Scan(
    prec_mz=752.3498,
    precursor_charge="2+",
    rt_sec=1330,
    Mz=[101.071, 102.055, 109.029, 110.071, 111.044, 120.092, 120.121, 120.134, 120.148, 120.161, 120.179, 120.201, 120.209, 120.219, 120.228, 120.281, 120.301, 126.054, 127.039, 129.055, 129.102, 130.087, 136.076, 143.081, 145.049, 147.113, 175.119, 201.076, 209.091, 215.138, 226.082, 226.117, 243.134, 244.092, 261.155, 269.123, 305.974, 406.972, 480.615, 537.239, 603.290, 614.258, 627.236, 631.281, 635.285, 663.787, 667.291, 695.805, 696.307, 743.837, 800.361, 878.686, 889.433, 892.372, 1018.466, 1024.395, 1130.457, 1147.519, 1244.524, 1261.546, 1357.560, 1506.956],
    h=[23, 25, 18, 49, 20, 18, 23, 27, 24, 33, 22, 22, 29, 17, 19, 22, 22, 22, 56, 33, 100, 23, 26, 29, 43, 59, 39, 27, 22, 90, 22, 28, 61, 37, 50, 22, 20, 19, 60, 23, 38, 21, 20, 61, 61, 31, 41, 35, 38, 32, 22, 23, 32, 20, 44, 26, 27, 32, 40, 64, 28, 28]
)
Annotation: {"E immonium": 102.055, "y1-H2O+": 129.102, "y1-NH3+": 130.087, "y1+": 147.113, "a2+": 215.138, "b2+": 243.134, "y2+": 261.155, "y10++": 631.281, "y11++": 695.805, "y11++ 13C": 696.307, "p-NH3++": 743.837, "y7+": 889.433, "y8+": 1018.466, "b9+": 1130.457, "y9+": 1147.519, "y10-NH3+": 1244.524, "y10+": 1261.546, "b11+": 1357.560}
Best hit: IENEEDDREINK - 99%
Modifications: none; Theoretical neutral mass: 1502.6849 Da; Neutral mass: 1502.685 Da

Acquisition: Sample species: Drosophila melanogaster. Digestion: trypsin. Instrument used: Q Exactive. Fragmentation used: HCD.